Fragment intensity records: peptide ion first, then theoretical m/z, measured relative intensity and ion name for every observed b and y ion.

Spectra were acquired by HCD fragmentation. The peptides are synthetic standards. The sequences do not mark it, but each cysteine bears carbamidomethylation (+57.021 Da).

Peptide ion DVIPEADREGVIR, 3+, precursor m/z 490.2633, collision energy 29
175.119 20 y1
215.103 140 b2
328.187 20 b3
365.222 20 y6++
458.254 50 y8++
522.775 40 y9++
571.302 999 y10++
627.844 230 y11++

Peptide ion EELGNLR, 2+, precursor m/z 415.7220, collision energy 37
175.119 270 y1
259.092 60 b2
288.203 130 y2
402.246 110 y3
459.267 999 y4
572.352 460 y5
701.394 40 y6

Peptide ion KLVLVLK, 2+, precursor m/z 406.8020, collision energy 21
147.113 350 y1
242.186 160 b2
260.197 220 y2
341.255 80 b3
359.265 80 y3
454.339 70 b4
472.349 180 y4
553.407 270 b5
571.418 829 y5
666.491 280 b6
684.502 999 y6

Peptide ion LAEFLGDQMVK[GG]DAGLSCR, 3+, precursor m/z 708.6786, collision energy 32
175.119 110 y1
185.128 829 b2
314.171 440 b3
335.150 120 y2
422.182 470 y3
461.239 200 b4
510.748 230 y8++
535.266 170 y4
560.282 120 y9++
574.324 50 b5
592.287 809 y5
625.803 60 y10++
631.345 20 b6
663.324 769 y6
689.832 40 y11++
746.372 40 b7
747.345 60 y12++
775.856 260 y13++
778.351 999 y7
832.398 160 y14++
874.430 40 b8
905.932 100 y15++
970.454 40 y16++
1005.471 60 b9
1005.972 40 y17++
1020.489 839 y8
1119.557 400 y9
1250.598 230 y10
1378.657 50 y11
1493.683 30 y12
1550.705 90 y13

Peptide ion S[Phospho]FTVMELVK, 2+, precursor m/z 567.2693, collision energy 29
147.113 689 y1
246.181 210 y2
315.074 110 b2
359.265 170 y3
416.122 70 b3
488.308 170 y4
619.348 999 y5
718.417 539 y6
819.464 559 y7

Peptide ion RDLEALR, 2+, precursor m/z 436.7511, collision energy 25
175.119 999 y1
272.135 240 b2
288.203 20 y2
359.240 480 y3
385.219 50 b3
488.283 90 y4
514.262 509 b4
585.299 599 b5
601.367 440 y5
698.383 879 b6
716.394 460 y6

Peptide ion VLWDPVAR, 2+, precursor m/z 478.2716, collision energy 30
175.119 40 y1
213.160 180 b2
221.642 50 y4++
345.224 10 y3
399.239 10 b3
442.277 999 y4
557.304 260 y5
743.383 729 y6
856.468 80 y7

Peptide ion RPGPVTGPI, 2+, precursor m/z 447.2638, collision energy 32
229.155 659 y2
254.161 110 b2
286.176 130 y3
304.679 10 b6++
311.183 40 b3
333.190 70 b7++
381.716 40 b8++
387.224 20 y4
408.235 10 b4
507.304 160 b5
608.352 200 b6
665.373 999 b7

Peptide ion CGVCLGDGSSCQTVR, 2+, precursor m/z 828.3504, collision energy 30
175.119 100 y1
218.059 260 b2
274.187 40 y2
317.128 629 b3
375.235 50 y3
477.158 200 b4
503.294 40 y4
590.242 90 b5
663.324 30 y5
670.290 40 y12++
750.356 100 y6
894.410 420 y8
1009.437 220 y9
1066.458 999 y10
1179.542 320 y11
1339.573 370 y12

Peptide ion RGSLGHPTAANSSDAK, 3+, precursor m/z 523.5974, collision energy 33
147.113 150 y1
218.150 430 y2
304.667 230 b6++
333.177 30 y3
353.193 20 b7++
403.717 120 b8++
414.246 20 b4
420.209 30 y4
439.236 90 b9++
471.267 410 b5
474.754 100 b10++
481.233 569 y10++
507.241 50 y5
531.776 120 b11++
575.292 50 b12++
608.326 999 b6
618.808 10 b13++
621.284 80 y6
676.321 340 b14++
692.321 130 y7
711.840 40 b15++
763.358 260 y8
864.406 190 y9
877.464 10 b9
948.501 10 b10
961.458 180 y10

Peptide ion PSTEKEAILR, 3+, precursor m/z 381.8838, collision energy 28
175.119 426 y1
185.092 147 b2
201.147 33 y3++
272.142 16 b5++
286.140 65 b3
288.203 459 y2
336.664 147 b6++
365.235 180 y6++
372.182 82 b7++
401.287 442 y3
415.182 164 b4
429.756 98 y7++
472.324 966 y4
480.280 279 y8++
523.796 999 y9++
543.277 49 b5
601.367 590 y5
729.462 197 y6
743.357 16 b7
858.504 98 y7